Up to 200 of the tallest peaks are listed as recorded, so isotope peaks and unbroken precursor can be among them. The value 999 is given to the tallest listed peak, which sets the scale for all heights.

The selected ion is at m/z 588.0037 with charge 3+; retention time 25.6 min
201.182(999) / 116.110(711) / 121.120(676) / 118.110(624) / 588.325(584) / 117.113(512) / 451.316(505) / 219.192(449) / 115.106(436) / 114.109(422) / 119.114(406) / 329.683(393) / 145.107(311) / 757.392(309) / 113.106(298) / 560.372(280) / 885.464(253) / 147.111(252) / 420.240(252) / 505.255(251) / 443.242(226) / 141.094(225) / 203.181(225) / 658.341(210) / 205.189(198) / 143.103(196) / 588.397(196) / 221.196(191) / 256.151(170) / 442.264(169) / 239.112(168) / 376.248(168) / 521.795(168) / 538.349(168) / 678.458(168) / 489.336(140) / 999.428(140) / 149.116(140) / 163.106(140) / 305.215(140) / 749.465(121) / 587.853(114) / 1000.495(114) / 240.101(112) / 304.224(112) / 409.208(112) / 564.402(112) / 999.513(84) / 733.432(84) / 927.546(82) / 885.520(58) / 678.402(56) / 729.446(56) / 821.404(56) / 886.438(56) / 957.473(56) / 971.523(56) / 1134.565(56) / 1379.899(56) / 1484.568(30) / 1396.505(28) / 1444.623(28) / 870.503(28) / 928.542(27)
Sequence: [iTRAQ8plex]-HSEVQQANLK[iTRAQ8plex]
Probability correct: 95%
Bond coverage: 6 of 9
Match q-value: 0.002
Source protein: Coatomer subunit beta' (COPB2, P35606)
Position in protein: 319-328
Taxon: Homo sapiens
Order not fixed by the main ion series: S2-E3, V4-Q5, Q6-A7
Assignments: 113.11 = reporter, 114.11 = reporter, 115.11 = reporter, 116.11 = reporter, 117.11 = reporter, 118.11 = reporter, 119.11 = reporter, 121.12 = reporter, 256.15 = b2-H2O++, 329.68 = b3++, 442.26 = b1, 443.24 = b5++, 451.32 = y1, 564.40 = y2, 658.34 = b3, 678.46 = y3, 885.46 = b5

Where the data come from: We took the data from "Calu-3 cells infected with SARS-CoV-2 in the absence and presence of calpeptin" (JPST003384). The material is from Homo sapiens. Sample conditions: strain: Calu-3; material: cells. Proteins were proteolysed with trypsin. Tandem mass spectra were obtained on TripleTOF 5600.